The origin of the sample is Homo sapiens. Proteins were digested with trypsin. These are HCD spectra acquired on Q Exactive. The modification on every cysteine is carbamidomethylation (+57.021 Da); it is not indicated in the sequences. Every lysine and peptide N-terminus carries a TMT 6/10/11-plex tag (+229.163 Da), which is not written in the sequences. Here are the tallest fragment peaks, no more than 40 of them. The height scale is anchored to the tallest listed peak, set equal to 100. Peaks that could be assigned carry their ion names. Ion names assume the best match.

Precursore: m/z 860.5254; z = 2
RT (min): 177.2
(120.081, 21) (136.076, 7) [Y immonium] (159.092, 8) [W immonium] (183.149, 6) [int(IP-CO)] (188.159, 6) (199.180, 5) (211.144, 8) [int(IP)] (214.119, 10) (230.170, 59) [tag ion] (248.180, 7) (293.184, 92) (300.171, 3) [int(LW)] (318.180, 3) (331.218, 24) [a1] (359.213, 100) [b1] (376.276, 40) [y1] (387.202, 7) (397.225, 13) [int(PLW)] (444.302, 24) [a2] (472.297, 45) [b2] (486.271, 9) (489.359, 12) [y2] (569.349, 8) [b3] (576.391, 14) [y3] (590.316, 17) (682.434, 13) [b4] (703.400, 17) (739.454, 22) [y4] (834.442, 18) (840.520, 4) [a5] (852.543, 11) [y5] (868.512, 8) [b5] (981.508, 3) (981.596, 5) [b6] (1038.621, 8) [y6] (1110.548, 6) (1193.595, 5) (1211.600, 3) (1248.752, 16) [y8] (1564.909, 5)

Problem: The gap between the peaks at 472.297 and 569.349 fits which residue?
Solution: Here the gap is 97.052, a match for proline (P) with its residue mass of 97.053.

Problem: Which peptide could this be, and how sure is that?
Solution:
- EIPLWIYSLK [99%]

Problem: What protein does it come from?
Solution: Volume-regulated anion channel subunit LRRC8A (LRRC8A, Q8IWT6), residues 507 to 516.

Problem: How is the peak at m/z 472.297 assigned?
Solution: The peak at m/z 472.297 is the ion b2, which here means the first 2 residues (EI), charge 1+.

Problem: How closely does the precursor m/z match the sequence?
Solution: Expected m/z 860.5261; deviation -0.8 ppm.